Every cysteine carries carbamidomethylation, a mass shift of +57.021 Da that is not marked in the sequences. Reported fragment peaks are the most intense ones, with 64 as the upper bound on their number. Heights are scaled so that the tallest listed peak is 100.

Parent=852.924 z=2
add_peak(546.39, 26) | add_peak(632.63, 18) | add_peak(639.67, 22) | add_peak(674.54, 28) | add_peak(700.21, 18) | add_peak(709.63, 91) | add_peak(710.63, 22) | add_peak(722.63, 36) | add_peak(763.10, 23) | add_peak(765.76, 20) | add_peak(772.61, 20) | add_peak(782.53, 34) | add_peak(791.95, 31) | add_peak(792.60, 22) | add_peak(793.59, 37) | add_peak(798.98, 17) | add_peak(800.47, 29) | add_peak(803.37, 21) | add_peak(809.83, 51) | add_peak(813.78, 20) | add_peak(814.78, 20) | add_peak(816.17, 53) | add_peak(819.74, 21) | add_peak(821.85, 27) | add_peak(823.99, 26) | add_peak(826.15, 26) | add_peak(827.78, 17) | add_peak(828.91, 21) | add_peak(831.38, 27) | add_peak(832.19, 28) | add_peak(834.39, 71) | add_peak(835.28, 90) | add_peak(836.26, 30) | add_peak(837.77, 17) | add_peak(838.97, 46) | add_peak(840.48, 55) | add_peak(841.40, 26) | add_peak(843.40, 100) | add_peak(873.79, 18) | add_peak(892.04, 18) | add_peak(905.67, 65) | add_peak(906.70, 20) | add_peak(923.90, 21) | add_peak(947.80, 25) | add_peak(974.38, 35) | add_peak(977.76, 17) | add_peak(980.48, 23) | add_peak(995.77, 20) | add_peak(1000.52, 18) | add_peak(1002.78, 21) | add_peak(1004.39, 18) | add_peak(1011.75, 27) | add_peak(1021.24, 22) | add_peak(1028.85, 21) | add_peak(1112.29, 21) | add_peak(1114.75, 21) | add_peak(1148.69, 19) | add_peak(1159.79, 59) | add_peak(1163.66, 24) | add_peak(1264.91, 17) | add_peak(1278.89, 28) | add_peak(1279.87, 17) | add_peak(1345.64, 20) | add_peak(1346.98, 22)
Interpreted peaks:
546.39 y4
709.63 y5
905.67 y7
1163.66 y10
1278.89 y11
800.47 b8
1159.79 b11
1345.64 b12
782.53 b8-H2O
710.63 y5 iso1
906.70 y7 iso1
1279.87 y11 iso1
Call: AIELDGSNPVYWANR
Confidence in the match: 90%
Theoretical neutral mass: 1703.8267 Da | Intensity explained: 23% | Backbone bonds with an ion: 6 of 14 | Organism: Selaginella moellendorffii

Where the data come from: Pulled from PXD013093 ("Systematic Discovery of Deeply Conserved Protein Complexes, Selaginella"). The sample was sourced from Selaginella moellendorffii. Proteins were subjected to digestion with trypsin. Note that the instrument was Orbitrap Fusion Lumos. Fragment m/z values are accurate only to about 0.5.